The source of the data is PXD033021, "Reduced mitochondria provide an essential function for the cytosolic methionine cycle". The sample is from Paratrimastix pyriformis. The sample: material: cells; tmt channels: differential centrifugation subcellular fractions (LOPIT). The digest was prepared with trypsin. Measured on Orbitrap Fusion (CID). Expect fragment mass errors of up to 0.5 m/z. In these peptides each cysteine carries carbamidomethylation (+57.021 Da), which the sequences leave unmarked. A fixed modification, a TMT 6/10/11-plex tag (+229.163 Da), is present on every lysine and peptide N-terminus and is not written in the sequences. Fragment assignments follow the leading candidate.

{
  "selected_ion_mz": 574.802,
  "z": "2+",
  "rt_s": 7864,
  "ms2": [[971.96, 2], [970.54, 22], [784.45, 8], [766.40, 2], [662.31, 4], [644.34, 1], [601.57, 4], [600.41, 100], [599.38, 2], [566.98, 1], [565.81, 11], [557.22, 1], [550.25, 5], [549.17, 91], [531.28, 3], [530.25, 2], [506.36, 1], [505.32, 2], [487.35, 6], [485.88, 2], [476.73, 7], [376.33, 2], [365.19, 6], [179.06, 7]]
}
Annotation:
179.06 → y1+ +C
365.19 → y2+ +W
549.17 → y4+ +PS
662.31 → y5+ +I
487.35 → b3+ +SGI
600.41 → b4+ +I
784.45 → b6+ +PS
970.54 → b7+ +W
531.28 → y4-H2O+
644.34 → y5-H2O+
565.81 → prec-H2O++
550.25 → y4+ isotope
601.57 → b4+ isotope
Rank 1: SGIIPSWC (prob. 99%)
Modified residues: only the fixed ones | Bond coverage: 4 of 7 | Order not fixed by the main ion series: S1-I3, P5-S6